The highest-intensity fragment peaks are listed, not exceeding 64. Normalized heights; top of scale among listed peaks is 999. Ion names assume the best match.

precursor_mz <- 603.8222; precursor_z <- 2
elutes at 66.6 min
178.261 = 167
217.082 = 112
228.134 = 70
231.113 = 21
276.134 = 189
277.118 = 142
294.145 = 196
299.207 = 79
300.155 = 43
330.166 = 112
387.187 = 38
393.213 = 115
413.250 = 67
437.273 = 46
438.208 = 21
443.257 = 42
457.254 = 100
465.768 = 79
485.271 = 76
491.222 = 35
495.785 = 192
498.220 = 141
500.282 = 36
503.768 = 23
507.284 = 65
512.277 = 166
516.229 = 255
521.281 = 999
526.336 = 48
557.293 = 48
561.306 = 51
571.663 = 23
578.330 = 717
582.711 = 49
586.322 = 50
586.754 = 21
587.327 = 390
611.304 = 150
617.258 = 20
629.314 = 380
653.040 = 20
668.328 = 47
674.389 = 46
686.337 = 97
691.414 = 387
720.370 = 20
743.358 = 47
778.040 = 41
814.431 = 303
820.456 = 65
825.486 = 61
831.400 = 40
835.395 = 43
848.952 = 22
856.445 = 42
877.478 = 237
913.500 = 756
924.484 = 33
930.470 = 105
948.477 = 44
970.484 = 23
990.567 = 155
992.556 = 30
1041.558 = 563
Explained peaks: 294.15 y2; 393.21 y3; 578.33 y5; 691.41 y6; 820.46 y7; 877.48 y8; 990.57 y9; 495.79 y9++; 217.08 b2; 330.17 b3; 387.19 b4; 516.23 b5; 629.31 b6; 686.34 b7; 814.43 b8; 913.50 b9; 457.25 b9++; 1041.56 b10; 521.28 b10++; 276.13 y2-H2O; 277.12 y2-NH3; 561.31 y5-NH3; 674.39 y6-NH3; 498.22 b5-H2O; 611.30 b6-H2O; 668.33 b7-H2O; 512.28 b10-H2O++; 228.13 VQ internal; 299.21 LGK internal; 300.16 ELG internal; 413.25 GKVQ internal
Rank 1: SELGELGKVQF (high)
Elemental formula: C54H87N13O18
Calculated mass: 1205.6292 Da
Precursor error: +0.5 ppm
Explained intensity: 79%
Cleavages seen: 9 of 10
Order not shown by the fragments: S1-E2

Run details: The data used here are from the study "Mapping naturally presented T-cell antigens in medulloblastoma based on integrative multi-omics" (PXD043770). organism=Homo sapiens. The sample: material: brain tumor tissue; clinical group: medulloblastoma; extract: HLA class I immunoprecipitation (W6/32). The samples were not digested with a protease. The spectra come from Orbitrap Fusion Lumos, and fragmentation was by CID.